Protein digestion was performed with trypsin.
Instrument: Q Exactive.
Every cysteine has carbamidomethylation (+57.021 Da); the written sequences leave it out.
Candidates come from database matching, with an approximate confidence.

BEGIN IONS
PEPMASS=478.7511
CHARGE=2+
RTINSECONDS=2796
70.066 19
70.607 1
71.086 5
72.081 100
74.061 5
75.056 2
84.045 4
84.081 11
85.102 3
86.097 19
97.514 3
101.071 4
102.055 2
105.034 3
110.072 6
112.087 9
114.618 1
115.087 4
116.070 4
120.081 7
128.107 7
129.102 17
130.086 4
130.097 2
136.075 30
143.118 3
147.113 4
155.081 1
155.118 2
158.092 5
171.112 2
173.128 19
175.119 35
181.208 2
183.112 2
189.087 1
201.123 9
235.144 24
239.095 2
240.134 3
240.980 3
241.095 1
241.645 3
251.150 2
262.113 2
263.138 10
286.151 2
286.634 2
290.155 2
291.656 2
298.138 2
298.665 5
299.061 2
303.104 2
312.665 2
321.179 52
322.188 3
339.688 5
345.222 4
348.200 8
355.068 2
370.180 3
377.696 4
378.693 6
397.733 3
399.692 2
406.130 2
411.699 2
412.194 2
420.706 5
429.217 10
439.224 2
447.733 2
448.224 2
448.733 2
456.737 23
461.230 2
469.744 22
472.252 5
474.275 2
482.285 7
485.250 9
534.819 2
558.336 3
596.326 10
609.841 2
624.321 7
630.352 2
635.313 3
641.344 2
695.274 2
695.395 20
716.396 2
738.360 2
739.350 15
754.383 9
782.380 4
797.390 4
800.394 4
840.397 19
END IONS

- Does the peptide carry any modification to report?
  Modifications to report: none.

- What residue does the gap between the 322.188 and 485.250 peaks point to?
  Gap of 163.062 observed, consistent with residue mass 163.063 for tyrosine (Y).

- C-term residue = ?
  Arginine, i.e. R.

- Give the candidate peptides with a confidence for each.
  1. VTDRYFR [99%]

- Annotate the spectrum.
  72.081 imm. V; 74.061 imm. T; 112.087 imm. R-NH3; 120.081 imm. F; 136.075 imm. Y; 158.092 y1-NH3+; 173.128 a2+; 175.119 y1+; 183.112 b2-H2O+; 201.123 b2+; 298.138 b3-H2O+; 312.665 y4-NH3++; 321.179 y4++; 322.188 y2+; 370.180 y5-NH3++; 378.693 y5++; 420.706 y6-NH3++; 429.217 y6++; 469.744 precursor-H2O++; 472.252 b4+; 485.250 y3+; 624.321 y4-NH3+; 635.313 b5+; 641.344 y4+; 738.360 y5-H2O+; 739.350 y5-NH3+; 754.383 a6+; 782.380 b6+; 840.397 y6-NH3+

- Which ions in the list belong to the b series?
  b2, b4, b5 and b6.

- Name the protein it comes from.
  Large ribosomal subunit protein bL20m (MRPL20, Q9BYC9, Homo sapiens), residues 14 to 20.